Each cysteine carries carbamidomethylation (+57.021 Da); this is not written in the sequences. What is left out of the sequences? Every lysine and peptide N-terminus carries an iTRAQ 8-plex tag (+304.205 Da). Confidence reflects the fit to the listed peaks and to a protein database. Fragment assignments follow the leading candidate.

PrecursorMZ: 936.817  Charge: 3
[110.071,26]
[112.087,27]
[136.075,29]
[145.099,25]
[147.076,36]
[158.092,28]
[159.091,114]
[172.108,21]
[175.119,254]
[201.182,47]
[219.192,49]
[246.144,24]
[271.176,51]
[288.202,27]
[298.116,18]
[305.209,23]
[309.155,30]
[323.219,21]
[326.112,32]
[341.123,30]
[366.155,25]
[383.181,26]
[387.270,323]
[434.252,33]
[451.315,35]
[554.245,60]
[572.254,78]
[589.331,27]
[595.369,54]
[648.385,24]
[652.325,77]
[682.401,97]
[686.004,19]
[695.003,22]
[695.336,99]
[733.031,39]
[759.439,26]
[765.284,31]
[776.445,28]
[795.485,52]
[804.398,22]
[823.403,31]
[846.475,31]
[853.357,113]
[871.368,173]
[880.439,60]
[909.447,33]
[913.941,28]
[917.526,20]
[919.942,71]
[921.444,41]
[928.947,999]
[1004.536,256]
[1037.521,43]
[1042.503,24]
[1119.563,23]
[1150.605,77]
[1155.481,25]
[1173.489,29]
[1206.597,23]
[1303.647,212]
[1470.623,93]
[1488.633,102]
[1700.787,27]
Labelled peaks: imm Y = 136.08 | b1 = 434.25 | y1 = 451.32 | y3 = 595.37 | b3 = 648.39 | y4 = 682.40 | b4 = 776.45 | y5 = 795.49 | b6 = 1037.52 | b7 = 1150.61
Best match: ETLQTCLPAGTYCDVISGSK - strong, 90%
Modifications: only the fixed ones
Calculated mass: 2807.4295 Da
Precursor neutral mass: 2807.429 Da
Order not shown by the fragments: T2-L3, T5-C6, P8-V15, G18-S19

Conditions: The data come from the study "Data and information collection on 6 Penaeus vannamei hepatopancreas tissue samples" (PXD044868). This sample is of Penaeus vannamei origin. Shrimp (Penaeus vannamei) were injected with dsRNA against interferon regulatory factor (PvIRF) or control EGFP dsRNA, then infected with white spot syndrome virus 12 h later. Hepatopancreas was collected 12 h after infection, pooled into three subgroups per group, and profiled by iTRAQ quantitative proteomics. Experimental condition: material: hepatopancreas; treatment: white spot syndrome virus infection; time: 12 h post infection. Digestion protease: trypsin. Measured on Q Exactive HF.